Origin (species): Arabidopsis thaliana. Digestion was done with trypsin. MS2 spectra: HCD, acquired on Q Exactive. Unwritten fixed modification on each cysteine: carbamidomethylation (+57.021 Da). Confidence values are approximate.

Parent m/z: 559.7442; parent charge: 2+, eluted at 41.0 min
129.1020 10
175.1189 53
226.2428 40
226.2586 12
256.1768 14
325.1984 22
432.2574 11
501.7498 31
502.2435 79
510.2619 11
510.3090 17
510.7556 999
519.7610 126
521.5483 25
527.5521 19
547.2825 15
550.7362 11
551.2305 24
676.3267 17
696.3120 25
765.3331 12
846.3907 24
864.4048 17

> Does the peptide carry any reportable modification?
Yes, specifically phosphorylation on S3.

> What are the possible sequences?
RVS[+79.9663]FNMER
ID confidence: confident, 99%

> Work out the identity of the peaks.
| m/z | ion |
|---|---|
| 510.7556 | p-H3PO4²⁺ |
| 175.1189 | y1 |
| 696.3120 | y5 |
| 846.3907 | b7-H3PO4 |
| 551.2305 | p-NH3²⁺ |
| 325.1984 | b3-H3PO4 |
| 864.4048 | y7-H3PO4 |
| 256.1768 | b2 |
| 765.3331 | y6-H3PO4 |
| 550.7362 | p-H2O²⁺ |

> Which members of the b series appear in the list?
b2.

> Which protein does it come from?
(thale cress) hypothetical protein (At4g37100, A0A178UX01), residues 657 to 664.

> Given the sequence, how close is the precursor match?
The error is -0.1 ppm relative to the theoretical m/z of 559.7443.

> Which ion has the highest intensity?
m/z 510.7556 is assigned as p-H3PO4²⁺, that is, the whole peptide after loss of phosphoric acid.